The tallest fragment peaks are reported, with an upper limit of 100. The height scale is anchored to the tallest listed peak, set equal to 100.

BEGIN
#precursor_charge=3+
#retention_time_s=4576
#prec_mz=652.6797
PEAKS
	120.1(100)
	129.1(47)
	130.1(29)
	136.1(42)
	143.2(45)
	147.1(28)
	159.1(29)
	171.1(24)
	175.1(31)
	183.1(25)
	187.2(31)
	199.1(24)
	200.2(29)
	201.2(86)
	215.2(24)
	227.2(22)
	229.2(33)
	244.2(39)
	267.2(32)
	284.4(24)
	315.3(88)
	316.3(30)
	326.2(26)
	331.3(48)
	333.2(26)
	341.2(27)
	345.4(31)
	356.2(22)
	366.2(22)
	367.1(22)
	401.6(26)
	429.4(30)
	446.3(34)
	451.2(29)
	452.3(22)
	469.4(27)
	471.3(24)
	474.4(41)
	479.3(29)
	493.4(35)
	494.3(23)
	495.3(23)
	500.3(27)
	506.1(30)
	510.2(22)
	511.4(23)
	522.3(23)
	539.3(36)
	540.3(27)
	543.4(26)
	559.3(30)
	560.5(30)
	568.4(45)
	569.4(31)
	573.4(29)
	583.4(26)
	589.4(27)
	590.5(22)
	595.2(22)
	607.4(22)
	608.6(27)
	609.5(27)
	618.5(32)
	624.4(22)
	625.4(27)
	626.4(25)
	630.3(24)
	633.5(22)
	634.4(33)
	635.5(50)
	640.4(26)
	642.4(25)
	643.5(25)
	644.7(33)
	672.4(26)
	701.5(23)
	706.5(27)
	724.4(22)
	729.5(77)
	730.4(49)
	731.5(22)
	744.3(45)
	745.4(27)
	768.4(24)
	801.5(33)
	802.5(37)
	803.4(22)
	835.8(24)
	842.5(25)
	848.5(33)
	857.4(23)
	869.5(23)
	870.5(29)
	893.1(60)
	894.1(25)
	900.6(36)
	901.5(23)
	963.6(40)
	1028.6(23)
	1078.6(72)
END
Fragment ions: 129.1 y1-H2O, 147.1 y1, 199.1 b2-NH3, 331.3 b3, 333.2 y2, 429.4 b8++, 446.3 y3, 559.3 y4, 672.4 y5, 744.3 b7, 745.4 b7 iso1, 801.5 y6, 857.4 b8, 900.6 y7, 901.5 y7 iso1, 1028.6 y8
Plausible peptides:
- SQDIGQDLAQVELLIE[Carbamidomethyl]K	0.90
Mods: carbamidomethylation on E16
Elemental formula: C84H142N22O31
Calculated mass: 1955.0211 Da
Error: -2.0 ppm
Explained intensity: 16%
Cleavages seen: 11 of 16
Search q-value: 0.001
Precursor neutral mass: 1955.017 Da

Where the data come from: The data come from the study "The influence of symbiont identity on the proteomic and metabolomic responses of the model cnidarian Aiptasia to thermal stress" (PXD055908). The sample was taken from Exaiptasia diaphana. The study asks how the identity of the dinoflagellate symbiont (native Breviolum minutum versus non-native Symbiodinium microadriaticum or Durusdinium trenchii) shapes the host proteome and metabolome response of the anemone Aiptasia to heat stress. Inoculated anemones were kept at control temperature or ramped to 32 °C, with 5 replicate jars per symbiont and temperature, and the host fraction was analysed. The sample: material: host tissue fraction (symbionts removed). Proteins were proteolysed with trypsin. Acquired on Orbitrap Fusion Lumos with HCD. The fragment scans are low resolution (about ±0.5 m/z).